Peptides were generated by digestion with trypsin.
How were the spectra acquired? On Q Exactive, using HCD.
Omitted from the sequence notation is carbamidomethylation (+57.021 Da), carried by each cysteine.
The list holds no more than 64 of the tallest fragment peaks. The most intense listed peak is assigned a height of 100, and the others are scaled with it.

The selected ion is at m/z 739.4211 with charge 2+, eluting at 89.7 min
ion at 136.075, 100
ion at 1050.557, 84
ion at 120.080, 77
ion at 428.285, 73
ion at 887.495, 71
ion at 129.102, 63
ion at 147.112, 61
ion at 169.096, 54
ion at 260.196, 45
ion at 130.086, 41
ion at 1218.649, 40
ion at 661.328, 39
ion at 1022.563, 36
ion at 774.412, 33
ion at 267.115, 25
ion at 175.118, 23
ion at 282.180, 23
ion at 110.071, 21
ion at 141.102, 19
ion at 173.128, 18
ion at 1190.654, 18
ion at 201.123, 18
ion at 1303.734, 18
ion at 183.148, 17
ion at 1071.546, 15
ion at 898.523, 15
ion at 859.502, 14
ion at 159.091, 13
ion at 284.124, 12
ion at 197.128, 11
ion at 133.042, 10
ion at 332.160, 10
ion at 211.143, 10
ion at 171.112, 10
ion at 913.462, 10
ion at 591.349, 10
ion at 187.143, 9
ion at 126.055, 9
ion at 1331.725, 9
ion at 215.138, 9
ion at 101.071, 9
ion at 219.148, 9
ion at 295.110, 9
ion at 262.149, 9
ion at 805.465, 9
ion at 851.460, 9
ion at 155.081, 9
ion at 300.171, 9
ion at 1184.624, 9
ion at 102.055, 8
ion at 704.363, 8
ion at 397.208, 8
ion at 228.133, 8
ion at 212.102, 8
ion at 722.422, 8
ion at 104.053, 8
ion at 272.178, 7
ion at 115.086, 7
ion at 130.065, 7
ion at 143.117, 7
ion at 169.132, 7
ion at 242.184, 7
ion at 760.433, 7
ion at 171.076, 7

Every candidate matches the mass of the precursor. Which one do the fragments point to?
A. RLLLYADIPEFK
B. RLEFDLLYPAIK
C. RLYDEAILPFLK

Answer: B (RLEFDLLYPAIK).

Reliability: almost certain, 99%
Marked peaks: 136.075 imm(Y), 1050.557 b8, 120.080 imm(F), 428.285 y4, 887.495 b7, 129.102 y1-H2O, 147.112 y1, 169.096 internal-PA, 260.196 y2, 130.086 y1-NH3, 1218.649 b10, 661.328 b5, 1022.563 a8, 774.412 b6, 282.180 internal-PAI, 141.102 internal-PA-CO, 1190.654 a10, 1303.734 y11-H2O, 859.502 a7, 332.160 internal-YPA, 591.349 y5, 1331.725 b11, 102.055 imm(E), 242.184 y2-H2O